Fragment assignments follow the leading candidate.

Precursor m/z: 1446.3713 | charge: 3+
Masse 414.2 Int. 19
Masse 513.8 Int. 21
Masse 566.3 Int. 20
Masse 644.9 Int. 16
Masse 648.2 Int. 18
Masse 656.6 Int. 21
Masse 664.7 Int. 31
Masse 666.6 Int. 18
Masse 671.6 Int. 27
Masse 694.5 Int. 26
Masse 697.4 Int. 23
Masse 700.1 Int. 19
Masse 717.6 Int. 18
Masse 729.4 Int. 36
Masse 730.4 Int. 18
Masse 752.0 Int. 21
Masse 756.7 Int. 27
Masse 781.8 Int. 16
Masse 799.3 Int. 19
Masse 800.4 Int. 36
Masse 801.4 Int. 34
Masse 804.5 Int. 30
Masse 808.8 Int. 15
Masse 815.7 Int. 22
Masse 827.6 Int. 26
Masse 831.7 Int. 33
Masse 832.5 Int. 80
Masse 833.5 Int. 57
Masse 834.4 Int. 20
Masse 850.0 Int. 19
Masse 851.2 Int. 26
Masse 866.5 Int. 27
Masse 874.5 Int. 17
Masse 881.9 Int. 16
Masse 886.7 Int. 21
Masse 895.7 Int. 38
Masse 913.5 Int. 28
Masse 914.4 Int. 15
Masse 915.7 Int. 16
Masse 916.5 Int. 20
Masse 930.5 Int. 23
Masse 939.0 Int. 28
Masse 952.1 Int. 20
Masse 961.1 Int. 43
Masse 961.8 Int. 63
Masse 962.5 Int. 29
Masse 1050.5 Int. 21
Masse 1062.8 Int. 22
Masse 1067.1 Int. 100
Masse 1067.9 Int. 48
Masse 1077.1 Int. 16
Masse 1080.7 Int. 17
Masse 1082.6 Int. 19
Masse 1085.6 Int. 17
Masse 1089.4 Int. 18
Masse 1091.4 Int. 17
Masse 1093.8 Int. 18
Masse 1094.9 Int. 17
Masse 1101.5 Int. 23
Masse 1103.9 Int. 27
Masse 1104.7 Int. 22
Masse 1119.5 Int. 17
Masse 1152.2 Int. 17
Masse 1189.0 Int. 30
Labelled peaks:
  566.3 y4
  729.4 y5
  800.4 y6
  913.5 y7
  1050.5 y8
  414.2 b3
  832.5 b7
  513.8 b9²⁺
  831.7 b16²⁺
  895.7 b17²⁺
  961.1 b18²⁺
  1103.9 b21²⁺
  1119.5 y9-H2O
  730.4 y5 M+1
  914.4 y7 M+1
Best candidate: [Acetyl]-SKRPSYAPPPTPAPATQMPSTPGFVGYNPYSHLAYNNYR
How sure: very likely
Modifications: acetylation on the N-terminus
Chemical formula: C198H286N52O57S
Theoretical neutral mass: 4336.0800 Da
Precursor error: +2.8 ppm
Cleavages seen: 12 of 38
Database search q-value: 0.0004
From protein: SWI/SNF-related matrix-associated actin-dependent regulator of chromatin subfamily E member 1 (SMARCE1, Q969G3)
Observed mass: 4336.092 Da
Stretches of unproven order: S1-R3, P4-A7, P10-T16, P19-T21, P22-S31, N36-R39

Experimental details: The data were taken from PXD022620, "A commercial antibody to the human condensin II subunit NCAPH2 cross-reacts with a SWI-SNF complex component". The sample analysed here came from Homo sapiens. Experimental condition: extract: on-bead tryptic digest of immunoprecipitate; method: Orbitrap Fusion. Enzyme: trypsin. Fragmentation = HCD. Low-resolution MS/MS; allow 0.5 m/z on fragment masses.